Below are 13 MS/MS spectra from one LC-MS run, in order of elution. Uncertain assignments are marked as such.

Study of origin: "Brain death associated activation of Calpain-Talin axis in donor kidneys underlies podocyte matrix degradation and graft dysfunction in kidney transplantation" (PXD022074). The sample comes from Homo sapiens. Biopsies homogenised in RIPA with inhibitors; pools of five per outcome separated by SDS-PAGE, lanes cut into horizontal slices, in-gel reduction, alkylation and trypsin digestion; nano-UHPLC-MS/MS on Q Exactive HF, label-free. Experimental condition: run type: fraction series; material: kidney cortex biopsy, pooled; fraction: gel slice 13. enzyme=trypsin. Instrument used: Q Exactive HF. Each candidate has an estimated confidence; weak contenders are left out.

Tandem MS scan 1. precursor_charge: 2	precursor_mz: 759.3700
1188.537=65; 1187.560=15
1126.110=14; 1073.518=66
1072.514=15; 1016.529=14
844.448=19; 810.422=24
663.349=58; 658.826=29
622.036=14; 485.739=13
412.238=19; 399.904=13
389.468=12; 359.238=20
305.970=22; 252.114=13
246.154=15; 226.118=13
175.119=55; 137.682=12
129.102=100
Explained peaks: [(175.119, "y1 +R"), (246.154, "y2 +A"), (359.238, "y3 +I"), (844.448, "y7"), (1073.518, "y10 +GGN[+0.9840]"), (1188.537, "y11 +D"), (658.826, "y12++ +K")]
Possible identities: {"SNKDGGN[+0.9840]QEVEIAR": "95%"}

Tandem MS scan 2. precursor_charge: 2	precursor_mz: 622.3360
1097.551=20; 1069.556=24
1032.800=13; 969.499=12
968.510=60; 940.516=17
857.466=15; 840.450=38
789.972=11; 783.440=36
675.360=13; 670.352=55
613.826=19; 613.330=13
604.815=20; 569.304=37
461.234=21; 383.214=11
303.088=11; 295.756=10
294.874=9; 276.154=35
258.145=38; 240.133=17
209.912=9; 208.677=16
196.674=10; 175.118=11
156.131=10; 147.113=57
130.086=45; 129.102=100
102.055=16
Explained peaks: [(147.113, "y1 +K"), (276.154, "y2 +E"), (461.234, "y4 +GQ"), (675.360, "y6 +TL"), (569.304, "b4"), (670.352, "b5 +T"), (783.440, "b6 +L"), (840.450, "b7 +G"), (968.510, "b8 +Q"), (1097.551, "b9 +E"), (129.102, "y1-H2O"), (130.086, "y1-NH3"), (258.145, "y2-H2O"), (383.214, "b6-H2O++"), (940.516, "a8"), (1069.556, "a9"), (613.330, "p-H2O++"), (613.826, "p-NH3++"), (102.055, "imm(E)")]
Possible identities: {"[+42.0106]-RQLETLGQEK": "85%"}

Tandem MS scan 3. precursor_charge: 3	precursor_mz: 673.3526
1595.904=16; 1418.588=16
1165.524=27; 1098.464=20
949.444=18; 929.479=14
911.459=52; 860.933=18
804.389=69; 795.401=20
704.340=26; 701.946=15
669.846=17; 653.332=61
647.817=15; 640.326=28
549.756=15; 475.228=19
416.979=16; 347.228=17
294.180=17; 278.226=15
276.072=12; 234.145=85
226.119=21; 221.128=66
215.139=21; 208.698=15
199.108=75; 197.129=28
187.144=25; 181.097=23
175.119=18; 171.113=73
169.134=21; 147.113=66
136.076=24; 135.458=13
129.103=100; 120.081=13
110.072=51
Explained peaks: [(147.113, "y1 +K"), (234.145, "y2 +S"), (347.228, "y3 +L"), (949.444, "y8"), (475.228, "y8++"), (1165.524, "y10 +TD"), (704.340, "y12++ +NK"), (804.389, "y14++ +SI"), (860.933, "y15++ +I"), (911.459, "y16++ +T"), (640.326, "y17+++ +P"), (197.129, "b2 +VP"), (129.103, "y1-H2O"), (795.401, "y14-H2O++"), (169.134, "a2"), (171.113, "int. PT-CO"), (181.097, "int. PT-H2O"), (187.144, "int. TI-CO"), (199.108, "int. PT"), (215.139, "int. TI"), (110.072, "imm(H)"), (136.076, "imm(Y)")]
Possible identities: {"VPTISINKTDGC[+71.0371]HAYLSK": "70%"}

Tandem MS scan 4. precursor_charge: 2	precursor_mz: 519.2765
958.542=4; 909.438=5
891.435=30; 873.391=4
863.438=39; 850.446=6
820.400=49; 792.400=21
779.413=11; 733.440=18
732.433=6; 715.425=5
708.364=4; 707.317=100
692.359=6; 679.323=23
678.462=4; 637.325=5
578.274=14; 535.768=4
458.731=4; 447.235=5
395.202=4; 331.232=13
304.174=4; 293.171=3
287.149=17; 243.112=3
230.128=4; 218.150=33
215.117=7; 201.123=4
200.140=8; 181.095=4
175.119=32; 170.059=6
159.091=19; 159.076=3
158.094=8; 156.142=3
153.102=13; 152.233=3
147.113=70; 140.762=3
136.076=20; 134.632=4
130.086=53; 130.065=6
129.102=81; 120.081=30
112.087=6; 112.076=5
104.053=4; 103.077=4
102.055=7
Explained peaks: [(147.113, "y1 +K"), (218.150, "y2 +A"), (331.232, "y3 +L"), (692.359, "y6 +TME"), (447.235, "b3 +[+42.0106]-RFT"), (578.274, "b4 +M"), (707.317, "b5 +E"), (820.400, "b6 +L"), (891.435, "b7 +A"), (129.102, "y1-H2O"), (130.086, "y1-NH3"), (200.140, "y2-H2O"), (201.123, "y2-NH3"), (679.323, "a5"), (792.400, "a6"), (863.438, "a7"), (102.055, "imm(E)"), (104.053, "imm(M)"), (112.087, "imm(R-NH3)"), (120.081, "imm(F)")]
Possible identities: {"[+42.0106]-RFTMELAK": "80%"}

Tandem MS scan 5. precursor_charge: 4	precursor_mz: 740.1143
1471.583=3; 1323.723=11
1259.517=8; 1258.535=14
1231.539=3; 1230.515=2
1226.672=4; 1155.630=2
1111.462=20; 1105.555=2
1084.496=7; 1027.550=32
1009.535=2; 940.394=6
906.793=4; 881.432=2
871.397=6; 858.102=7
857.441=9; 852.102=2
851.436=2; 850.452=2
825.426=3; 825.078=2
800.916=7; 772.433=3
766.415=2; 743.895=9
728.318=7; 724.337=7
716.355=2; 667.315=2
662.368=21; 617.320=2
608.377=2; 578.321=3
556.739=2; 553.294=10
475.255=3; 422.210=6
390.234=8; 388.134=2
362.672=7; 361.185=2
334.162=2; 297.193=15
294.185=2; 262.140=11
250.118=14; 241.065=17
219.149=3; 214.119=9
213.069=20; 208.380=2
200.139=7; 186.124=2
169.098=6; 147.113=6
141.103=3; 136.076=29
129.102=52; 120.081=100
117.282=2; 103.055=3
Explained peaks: [(147.113, "y1 +K"), (262.140, "y2 +D"), (390.234, "y3 +K"), (553.294, "y4 +Y"), (716.355, "y5 +Y"), (1027.550, "y8 +PTL"), (1155.630, "y9 +K"), (578.321, "y9++"), (1226.672, "y10 +A"), (1323.723, "y11 +P"), (662.368, "y11++"), (743.895, "y12++ +Y"), (800.916, "y13++ +N"), (850.452, "y14++ +V"), (1009.535, "y17++ +NGF"), (825.078, "y21+++"), (857.441, "y22+++ +P"), (241.065, "b2 +C[+39.9949]P"), (388.134, "b3 +F"), (728.318, "b6 +PSR"), (940.394, "b8 +PD"), (1111.462, "b10 +NG"), (1258.535, "b11 +F"), (129.102, "y1-H2O"), (213.069, "a2"), (141.103, "int. PA-CO"), (169.098, "int. PA"), (186.124, "int. VN-CO"), (200.139, "int. AK"), (214.119, "int. VN"), (297.193, "int. PAK"), (361.185, "int. FVN"), (475.255, "int. PTLY"), (608.377, "int. PAKPTL"), (667.315, "int. PSRPDN"), (766.415, "int. PTLYYK"), (120.081, "imm(F)"), (136.076, "imm(Y)")]
Possible identities: {"C[+39.9949]PFPSRPDNGFVNYPAKPTLYYKDK": "75%"}

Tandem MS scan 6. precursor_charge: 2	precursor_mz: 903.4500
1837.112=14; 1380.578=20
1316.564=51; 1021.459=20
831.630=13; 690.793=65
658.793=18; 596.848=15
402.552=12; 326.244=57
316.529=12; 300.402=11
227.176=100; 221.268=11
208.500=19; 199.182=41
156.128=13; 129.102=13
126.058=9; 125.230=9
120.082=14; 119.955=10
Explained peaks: [(1021.459, "y8"), (1380.578, "y11 +PM[+15.9949]D"), (690.793, "y11++"), (227.176, "b2 +LL"), (326.244, "b3 +V"), (658.793, "y11-CH4SO++"), (199.182, "a2"), (120.082, "imm(F)")]
Possible identities: {"LLVVPM[+15.9949]DGSHWFTMR isolated at M+1": "85%"}

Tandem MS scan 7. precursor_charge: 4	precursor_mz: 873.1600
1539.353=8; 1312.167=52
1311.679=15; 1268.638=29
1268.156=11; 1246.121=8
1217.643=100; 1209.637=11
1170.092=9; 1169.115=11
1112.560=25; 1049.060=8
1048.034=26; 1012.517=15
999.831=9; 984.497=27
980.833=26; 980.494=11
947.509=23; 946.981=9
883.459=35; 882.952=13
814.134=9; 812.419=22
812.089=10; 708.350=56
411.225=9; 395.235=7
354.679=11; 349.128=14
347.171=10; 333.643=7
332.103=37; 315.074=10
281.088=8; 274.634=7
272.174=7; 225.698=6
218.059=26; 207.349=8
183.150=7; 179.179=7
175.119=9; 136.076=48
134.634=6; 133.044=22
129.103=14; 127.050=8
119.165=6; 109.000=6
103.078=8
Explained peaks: [(175.119, "y1 +R"), (708.350, "y5"), (354.679, "y5++"), (411.225, "y6++ +L"), (984.497, "y7 +Y"), (882.952, "y14++"), (1012.517, "y16++ +MK"), (1048.034, "y17++ +A"), (1112.560, "y18++ +E"), (1169.115, "y19++ +L"), (1217.643, "y20++ +P"), (812.089, "y20+++"), (1268.156, "y21++ +T"), (1311.679, "y22++ +S"), (980.494, "y25+++ +PGY"), (218.059, "b2 +C[+57.0215]G"), (332.103, "b3 +N"), (315.074, "b3-NH3"), (133.044, "a1"), (136.076, "imm(Y)"), (812.419, "y20+++ iso1"), (883.459, "y14++ iso1"), (980.833, "y25+++ iso1")]
Possible identities: {"C[+57.0215]GNC[+57.0215]GPGYSTPLEAMKGPREEIVYLPC[+57.0215]IYR isolated at M+2": "90%", "C[+57.0215]GN[+0.9840]C[+57.0215]GPGYSTPLEAMKGPREEIVYLPC[+57.0215]IYR isolated at M+1": "10%"}
Deamidation and a 13C precursor both add about 1 Da.

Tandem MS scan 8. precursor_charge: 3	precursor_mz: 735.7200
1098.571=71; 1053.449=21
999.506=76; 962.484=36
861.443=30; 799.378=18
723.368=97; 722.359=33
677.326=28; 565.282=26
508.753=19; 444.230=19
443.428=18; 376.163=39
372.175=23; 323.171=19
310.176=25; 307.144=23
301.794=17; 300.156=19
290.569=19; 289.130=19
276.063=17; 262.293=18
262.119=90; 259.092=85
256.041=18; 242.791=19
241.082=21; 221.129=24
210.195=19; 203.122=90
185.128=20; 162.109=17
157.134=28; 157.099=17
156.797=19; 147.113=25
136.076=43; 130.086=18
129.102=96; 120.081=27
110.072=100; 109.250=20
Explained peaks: [(147.113, "y1 +K"), (307.144, "y2 +C[+57.0215]"), (677.326, "y6"), (861.443, "y8 +AI"), (962.484, "y9 +T"), (508.753, "b8++"), (565.282, "b9++ +I"), (129.102, "y1-H2O"), (130.086, "y1-NH3"), (289.130, "y2-H2O"), (203.122, "a2")]
Possible identities: {"MVQEREKDILTAIAADLC[+57.0215]K isolated at M+1": "90%"}

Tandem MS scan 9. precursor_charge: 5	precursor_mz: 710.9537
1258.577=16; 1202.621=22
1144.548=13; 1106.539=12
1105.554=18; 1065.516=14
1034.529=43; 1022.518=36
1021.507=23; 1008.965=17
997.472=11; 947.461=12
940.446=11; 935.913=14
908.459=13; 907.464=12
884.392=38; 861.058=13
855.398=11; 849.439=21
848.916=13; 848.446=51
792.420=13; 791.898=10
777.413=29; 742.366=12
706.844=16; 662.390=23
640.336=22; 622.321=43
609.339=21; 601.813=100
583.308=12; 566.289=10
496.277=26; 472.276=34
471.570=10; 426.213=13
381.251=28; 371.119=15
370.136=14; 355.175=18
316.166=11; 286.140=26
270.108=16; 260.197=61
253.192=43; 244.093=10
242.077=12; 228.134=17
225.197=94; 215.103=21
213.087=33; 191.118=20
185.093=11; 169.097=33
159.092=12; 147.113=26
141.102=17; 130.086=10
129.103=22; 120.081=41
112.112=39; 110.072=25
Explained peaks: [(147.113, "y1 +K"), (260.197, "y2 +I"), (472.276, "y4 +PD"), (609.339, "y5 +H"), (884.392, "y7 +C[+57.0215]D"), (997.472, "y8 +I"), (1144.548, "y9 +F"), (1258.577, "y10 +N"), (940.446, "y16++"), (1008.965, "y17++ +H"), (1065.516, "y18++ +I"), (947.461, "y25+++"), (253.192, "b2 +[+26.0157]-LL"), (381.251, "b3 +Q"), (496.277, "b4 +D"), (583.308, "b5 +S"), (640.336, "b6 +G"), (129.103, "y1-H2O"), (130.086, "y1-NH3"), (566.289, "b5-NH3"), (622.321, "b6-H2O"), (112.112, "a1"), (225.197, "a2"), (141.102, "int. AP-CO"), (169.097, "int. AP"), (185.093, "int. PD-CO"), (213.087, "int. PD"), (228.134, "int. LN"), (244.093, "int. QD"), (270.108, "int. PDG"), (110.072, "imm(H)"), (120.081, "imm(F)")]
Possible identities: {"[+26.0157]-LLQDSGAPDGTLNIIHGQHEAVNFIC[+57.0215]DHPDIK": "90%"}

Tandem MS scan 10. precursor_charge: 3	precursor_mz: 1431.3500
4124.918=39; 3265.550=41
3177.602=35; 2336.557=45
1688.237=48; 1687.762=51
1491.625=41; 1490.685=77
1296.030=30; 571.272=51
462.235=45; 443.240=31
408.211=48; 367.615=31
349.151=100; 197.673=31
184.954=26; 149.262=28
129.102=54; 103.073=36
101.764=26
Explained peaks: [(408.211, "y4"), (571.272, "y5 +Y"), (1687.762, "y30++"), (349.151, "b3 +SFN"), (462.235, "b4 +I"), (129.102, "y1-H2O")]
Possible identities: {"SFNIVDIKPANMEELTEVITAAEFHPNSC[+57.0215]N[+0.9840]TFVYSSSK isolated at M+1": "25%", "SFNIVDIKPANMEELTEVITAAEFHPN[+0.9840]SC[+57.0215]NTFVYSSSK isolated at M+1": "20%", "SFNIVDIKPAN[+0.9840]MEELTEVITAAEFHPNSC[+57.0215]NTFVYSSSK isolated at M+1": "10%"}

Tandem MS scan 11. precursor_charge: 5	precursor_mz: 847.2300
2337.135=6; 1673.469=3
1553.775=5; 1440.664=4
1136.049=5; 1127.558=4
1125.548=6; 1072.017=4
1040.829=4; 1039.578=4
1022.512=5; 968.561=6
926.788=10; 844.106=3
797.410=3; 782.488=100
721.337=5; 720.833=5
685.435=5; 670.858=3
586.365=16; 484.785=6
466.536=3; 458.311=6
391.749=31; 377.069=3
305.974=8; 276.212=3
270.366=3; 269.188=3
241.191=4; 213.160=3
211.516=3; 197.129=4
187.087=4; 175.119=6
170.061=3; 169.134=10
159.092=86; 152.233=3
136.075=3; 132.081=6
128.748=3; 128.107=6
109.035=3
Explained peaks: [(175.119, "y1 +R"), (458.311, "y4 +GLI"), (586.365, "y5 +Q"), (685.435, "y6 +V"), (782.488, "y7 +P"), (391.749, "y7++"), (968.561, "y8 +W"), (484.785, "y8++"), (1125.548, "b11"), (1440.664, "b13 +WE"), (720.833, "b13++"), (1553.775, "b14 +I"), (926.788, "b25+++"), (1040.829, "b29+++"), (169.134, "int. PV-CO"), (197.129, "int. PV"), (159.092, "imm(W)"), (721.337, "b13++ iso1")]
Possible identities: {"GDARPAEIDSLWEISKQIEGHTIC[+57.0215]ALGDGAAWPVQGLIR isolated at M+2": "65%", "GDARPAEIDSLWEISKQ[+0.9840]IEGHTIC[+57.0215]ALGDGAAWPVQGLIR isolated at M+1": "25%"}
Deamidation and a 13C precursor both add about 1 Da.

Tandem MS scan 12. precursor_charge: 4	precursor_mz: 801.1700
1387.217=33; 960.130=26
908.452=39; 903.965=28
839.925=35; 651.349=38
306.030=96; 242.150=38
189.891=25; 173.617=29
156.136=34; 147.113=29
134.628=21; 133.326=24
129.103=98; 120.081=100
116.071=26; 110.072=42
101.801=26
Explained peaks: [(147.113, "y1 +K"), (651.349, "y6"), (839.925, "y15++"), (908.452, "y16++ +H"), (242.150, "b3 +AGL"), (903.965, "b17++"), (129.103, "y1-H2O"), (110.072, "imm(H)"), (120.081, "imm(F)")]
Possible identities: {"AGLLTKAEMDQILHGLDKVAEEWAQGTFK isolated at M+2": "60%"}

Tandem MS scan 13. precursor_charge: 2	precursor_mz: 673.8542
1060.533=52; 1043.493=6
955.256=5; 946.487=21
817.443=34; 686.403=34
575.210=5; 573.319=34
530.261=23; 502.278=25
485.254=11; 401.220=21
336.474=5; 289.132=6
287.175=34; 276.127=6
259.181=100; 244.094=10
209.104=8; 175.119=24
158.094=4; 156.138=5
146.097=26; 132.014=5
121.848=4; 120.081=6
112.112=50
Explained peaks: [(175.119, "y1 +R"), (502.278, "y4 +PVM"), (573.319, "y5 +A"), (686.403, "y6 +I"), (817.443, "y7 +M"), (946.487, "y8 +E"), (1060.533, "y9 +N"), (287.175, "b2 +[+26.0157]-FL"), (401.220, "b3 +N"), (530.261, "b4 +E"), (158.094, "y1-NH3"), (289.132, "y2-NH3"), (485.254, "y4-NH3"), (1043.493, "y9-NH3"), (146.097, "a1"), (259.181, "a2"), (244.094, "int. NE"), (120.081, "imm(F)")]
Possible identities: {"[+26.0157]-FLNEMIAPVMR": "85%"}